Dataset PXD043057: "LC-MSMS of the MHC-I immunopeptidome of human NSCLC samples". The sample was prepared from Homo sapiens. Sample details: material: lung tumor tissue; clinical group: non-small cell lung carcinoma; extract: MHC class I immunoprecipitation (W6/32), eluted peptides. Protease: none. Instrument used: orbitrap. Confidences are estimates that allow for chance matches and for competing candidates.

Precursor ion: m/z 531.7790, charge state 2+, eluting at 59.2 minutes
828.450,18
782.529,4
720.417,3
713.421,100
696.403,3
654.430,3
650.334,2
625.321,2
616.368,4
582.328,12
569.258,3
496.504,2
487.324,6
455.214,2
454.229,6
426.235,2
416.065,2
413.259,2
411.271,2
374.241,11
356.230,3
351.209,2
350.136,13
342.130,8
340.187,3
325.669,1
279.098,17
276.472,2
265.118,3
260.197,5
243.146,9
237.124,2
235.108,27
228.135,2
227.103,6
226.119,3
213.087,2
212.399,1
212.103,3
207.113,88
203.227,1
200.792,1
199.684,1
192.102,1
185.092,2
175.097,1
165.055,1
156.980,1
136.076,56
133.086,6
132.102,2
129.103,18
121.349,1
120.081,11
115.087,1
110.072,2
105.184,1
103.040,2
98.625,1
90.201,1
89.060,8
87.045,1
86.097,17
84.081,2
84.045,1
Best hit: AYDPEINKL (high)
PTMs: none
Chemical formula: C48H75N11O16
Precursor error: +3.9 ppm
Share of listed intensity explained: 79%
Neutral mass: 1061.543 Da
Order not fixed by the main ion series: A1-Y2
Peak annotations:
immonium E-H2O 84.045
immonium K-NH3 84.081
immonium L/I 86.097
y_1 132.102
immonium Y 136.076
internal-DP-CO 185.092
a_2 207.113
internal-DP 213.087
internal-PE 227.103
internal-IN 228.135
b_2 235.108
internal-NK 243.146
y_2 260.197
internal-YD 279.098
internal-PEI 340.187
internal-DPE 342.130
b_3 350.136
y_3-H2O 356.230
y_3 374.241
internal-PEIN 454.229
internal-DPEI 455.214
y_4 487.324
internal-PEINK 582.328
y_5 616.368
y_6 713.421
y_7 828.450